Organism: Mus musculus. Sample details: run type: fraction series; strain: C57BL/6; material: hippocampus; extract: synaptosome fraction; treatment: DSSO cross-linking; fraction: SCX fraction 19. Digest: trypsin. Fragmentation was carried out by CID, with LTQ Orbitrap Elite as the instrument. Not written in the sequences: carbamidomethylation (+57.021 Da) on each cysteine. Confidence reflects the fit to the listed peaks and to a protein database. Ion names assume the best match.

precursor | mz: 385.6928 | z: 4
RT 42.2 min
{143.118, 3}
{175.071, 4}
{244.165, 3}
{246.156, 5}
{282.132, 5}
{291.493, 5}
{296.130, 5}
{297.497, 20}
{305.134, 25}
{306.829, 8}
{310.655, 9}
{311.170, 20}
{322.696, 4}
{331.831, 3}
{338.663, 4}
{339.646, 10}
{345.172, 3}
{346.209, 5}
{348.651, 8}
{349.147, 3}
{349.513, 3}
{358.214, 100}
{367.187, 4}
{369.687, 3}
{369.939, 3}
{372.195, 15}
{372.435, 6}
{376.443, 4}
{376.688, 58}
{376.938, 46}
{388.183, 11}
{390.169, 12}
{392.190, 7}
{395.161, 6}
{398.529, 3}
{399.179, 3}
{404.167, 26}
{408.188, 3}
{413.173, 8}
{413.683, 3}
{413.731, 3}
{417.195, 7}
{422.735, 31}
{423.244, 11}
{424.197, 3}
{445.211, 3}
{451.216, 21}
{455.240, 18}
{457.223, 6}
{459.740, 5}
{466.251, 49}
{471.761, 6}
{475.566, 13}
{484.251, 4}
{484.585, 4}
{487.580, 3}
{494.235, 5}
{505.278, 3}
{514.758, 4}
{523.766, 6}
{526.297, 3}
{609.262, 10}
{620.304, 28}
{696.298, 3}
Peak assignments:
ion	m/z
y2	246.156
y5²⁺	322.696
y6²⁺	358.214
y7²⁺	422.735
y8²⁺	466.251
y8³⁺	311.170
y9²⁺	523.766
y9³⁺	349.513
y12³⁺	457.223
b5	494.235
b6	609.262
b6²⁺	305.134
b7	696.298
b7²⁺	348.651
b8²⁺	413.173
y7-H2O²⁺	413.731
y9-H2O²⁺	514.758
b6-H2O²⁺	296.130
b7-H2O²⁺	339.646
b8-H2O²⁺	404.167
a2	143.118
Match: GIHDADSEARIEAR
Match probability: 0.99
PTMs: none | Chemical formula: C62H102N22O24 | Calculated monoisotopic mass: 1538.7437 Da | Precursor mass error: -1.1 ppm | Intensity explained: 46% | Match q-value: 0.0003 | Measured neutral mass: 1538.742 Da